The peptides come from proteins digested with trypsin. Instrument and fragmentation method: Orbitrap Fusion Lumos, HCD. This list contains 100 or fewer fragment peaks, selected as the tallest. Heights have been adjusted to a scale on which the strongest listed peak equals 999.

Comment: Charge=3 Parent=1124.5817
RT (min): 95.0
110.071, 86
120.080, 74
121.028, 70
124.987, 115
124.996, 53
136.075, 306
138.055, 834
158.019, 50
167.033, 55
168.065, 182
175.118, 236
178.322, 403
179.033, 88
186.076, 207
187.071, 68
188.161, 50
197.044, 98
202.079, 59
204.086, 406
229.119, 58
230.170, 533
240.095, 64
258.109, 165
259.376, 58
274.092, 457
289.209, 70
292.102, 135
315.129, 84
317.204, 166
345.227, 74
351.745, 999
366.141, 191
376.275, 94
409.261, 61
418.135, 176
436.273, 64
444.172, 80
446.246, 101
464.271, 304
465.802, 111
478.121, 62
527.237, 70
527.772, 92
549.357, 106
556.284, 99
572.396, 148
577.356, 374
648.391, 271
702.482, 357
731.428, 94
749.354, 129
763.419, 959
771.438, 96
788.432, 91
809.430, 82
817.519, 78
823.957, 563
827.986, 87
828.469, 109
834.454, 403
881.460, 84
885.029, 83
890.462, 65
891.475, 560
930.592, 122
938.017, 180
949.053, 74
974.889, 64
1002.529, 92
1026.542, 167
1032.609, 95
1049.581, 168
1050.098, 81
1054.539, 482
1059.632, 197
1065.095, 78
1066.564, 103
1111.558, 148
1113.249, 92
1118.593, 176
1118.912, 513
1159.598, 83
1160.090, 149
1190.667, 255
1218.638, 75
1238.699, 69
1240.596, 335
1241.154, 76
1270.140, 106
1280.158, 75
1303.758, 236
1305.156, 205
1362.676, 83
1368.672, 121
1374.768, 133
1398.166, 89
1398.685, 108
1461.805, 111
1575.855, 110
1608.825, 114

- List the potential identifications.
  [TMT6plex]-SFLADAGYGEQELDANSALMELDK[TMT6plex]GLR (99%)

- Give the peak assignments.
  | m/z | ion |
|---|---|
| 351.745 | y4++ |
| 763.419 | b5 |
| 823.957 | y13++ |
| 891.475 | b7 |
| 230.170 | tag ion |
| 1118.912 | precursor-NH3+++ |
| 1054.539 | b8 |
| 834.454 | b6 |
| 577.356 | b3 |
| 702.482 | y4 |
| 1240.596 | b10 |
| 136.075 | imm(Y) |
| 464.271 | b2 |
| 648.391 | b4 |
| 1190.667 | y8 |
| 1303.758 | y9 |
| 175.118 | y1 |
| 1305.156 | y22++ |
| 1059.632 | y7 |
| 938.017 | y15++ |
| 1118.593 | precursor-H2O+++ |
| 1026.542 | a8 |
| 317.204 | b1 |
| 258.109 | internal EQ |
| 1160.090 | y19++ isotope |
| 1111.558 | b9 |
| 930.592 | y6 |
| 1368.672 | b11 |
| 465.802 | y6++ |
| 1461.805 | y11 |
| 1575.855 | y12 |
| 549.357 | a3 |
| 1066.564 | y17++ |
| 731.428 | y11++ |
| 1002.529 | y16++ |
| 788.432 | y12++ |
| 1398.166 | y24++ |
| 881.460 | y14++ |
| 315.129 | internal GEQ |
| 1362.676 | y23++ |
| 1159.598 | y19++ |
| 444.172 | internal GEQE |
| 817.519 | y5 |
| 120.080 | imm(F) |
| 345.227 | y3 |
| 289.209 | a1 |
| 187.071 | internal AD |
| 436.273 | a2 |
| 240.095 | internal EQ-H2O |
| 409.261 | y5++ |
| 229.119 | internal LD |

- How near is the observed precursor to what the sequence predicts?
  theoretical_mz=1124.5780; error=+3.3 ppm.

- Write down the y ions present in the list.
  y1, y3, y4, y5, y6, y7, y8, y9, y11, y12, y13, y14, y15, y16, y17, y19, y22, y23 and y24.

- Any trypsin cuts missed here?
  Total missed: 1 (after K24).